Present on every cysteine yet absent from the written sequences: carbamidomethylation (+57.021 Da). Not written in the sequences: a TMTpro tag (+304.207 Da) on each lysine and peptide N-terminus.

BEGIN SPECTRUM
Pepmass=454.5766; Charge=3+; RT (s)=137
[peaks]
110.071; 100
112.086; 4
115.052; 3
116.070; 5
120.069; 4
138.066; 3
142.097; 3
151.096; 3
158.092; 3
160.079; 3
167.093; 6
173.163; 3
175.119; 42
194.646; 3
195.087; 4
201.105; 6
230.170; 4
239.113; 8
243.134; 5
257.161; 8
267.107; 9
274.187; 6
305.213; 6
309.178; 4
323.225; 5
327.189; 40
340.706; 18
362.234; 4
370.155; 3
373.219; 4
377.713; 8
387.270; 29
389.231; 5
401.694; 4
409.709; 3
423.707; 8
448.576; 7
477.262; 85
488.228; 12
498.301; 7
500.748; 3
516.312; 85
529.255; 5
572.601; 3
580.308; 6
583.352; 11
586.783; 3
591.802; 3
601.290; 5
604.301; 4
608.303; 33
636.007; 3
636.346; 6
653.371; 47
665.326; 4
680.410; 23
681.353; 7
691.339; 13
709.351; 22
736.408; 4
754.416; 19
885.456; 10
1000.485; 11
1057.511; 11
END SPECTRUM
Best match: GDMTHELVR
Reliability: almost certain, 99%
Modifications: only the fixed ones
Elemental formula: C51[13C]7H97N15[15N]2O18S
Calculated mass: 1360.7094 Da
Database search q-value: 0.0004
Source protein: Tensin-1 (TNS1, Q9HBL0)
Position in protein: 1621-1629
Observed mass: 1360.708 Da
Peaks accounted for: 110.071 -> imm H | 112.086 -> imm R-NH3 | 158.092 -> y1-NH3 | 175.119 -> y1 | 239.113 -> int(TH) | 243.134 -> int(EL) | 257.161 -> y2-NH3 | 267.107 -> int(HE) | 274.187 -> y2 | 305.213 -> tag ion | 327.189 -> y5++ | 362.234 -> b1 | 370.155 -> int(MTH) | 377.713 -> y6++ | 387.270 -> y3 | 423.707 -> b5++ | 448.576 -> p-H2O+++ | 477.262 -> b2 | 488.228 -> b6++ | 498.301 -> y4-H2O | 500.748 -> y8++ | 516.312 -> y4 | 580.308 -> a3 | 608.303 -> b3 | 636.346 -> y5-NH3 | 653.371 -> y5 | 681.353 -> a4 | 691.339 -> b4-H2O | 709.351 -> b4 | 736.408 -> y6-H2O | 754.416 -> y6 | 885.456 -> y7 | 1000.485 -> y8

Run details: Taxonomy: Homo sapiens. Sample details: run type: fraction series; material: spinal cord tissue; extract: high-pH reversed-phase peptide fraction; fraction: 54. The proteins were cleaved with trypsin. MS instrument: Orbitrap Astral | fragmentation: HCD.